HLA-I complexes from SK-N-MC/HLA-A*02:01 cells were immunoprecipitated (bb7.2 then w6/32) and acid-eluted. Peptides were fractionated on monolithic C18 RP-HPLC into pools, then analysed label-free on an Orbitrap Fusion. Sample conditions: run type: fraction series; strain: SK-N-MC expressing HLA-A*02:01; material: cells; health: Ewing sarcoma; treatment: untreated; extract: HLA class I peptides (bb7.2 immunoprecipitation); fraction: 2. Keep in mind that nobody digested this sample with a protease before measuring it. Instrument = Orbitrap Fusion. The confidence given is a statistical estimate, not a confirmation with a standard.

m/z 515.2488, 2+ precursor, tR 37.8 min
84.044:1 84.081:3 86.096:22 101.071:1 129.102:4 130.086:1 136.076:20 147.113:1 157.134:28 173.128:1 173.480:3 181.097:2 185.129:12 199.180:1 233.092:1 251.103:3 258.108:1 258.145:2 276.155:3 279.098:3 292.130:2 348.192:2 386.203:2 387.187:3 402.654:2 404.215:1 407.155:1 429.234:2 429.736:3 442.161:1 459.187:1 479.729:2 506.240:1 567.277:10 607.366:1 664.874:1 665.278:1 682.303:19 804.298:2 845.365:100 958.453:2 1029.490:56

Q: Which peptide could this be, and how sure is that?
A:
1) ALYDYQEK: high, 99%

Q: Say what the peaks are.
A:
84.044  imm(E-H2O)
84.081  imm(K-NH3)
86.096  imm(L/I)
101.071  imm(Q)
129.102  y1-H2O
130.086  y1-NH3
136.076  imm(Y)
147.113  y1
157.134  a2
185.129  b2
251.103  internal YD-CO
258.108  internal QE
258.145  y2-H2O
276.155  y2
279.098  internal YD
292.130  internal YQ
348.192  b3
386.203  y3-H2O
387.187  y3-NH3
404.215  y3
407.155  internal DYQ
442.161  internal YDY
479.729  y7 2+
506.240  p-H2O 2+
567.277  y4
665.278  y5-NH3
682.303  y5
845.365  y6
958.453  y7
1029.490  p

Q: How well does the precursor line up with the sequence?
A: The expected m/z is 515.2480, making the error +1.5 ppm.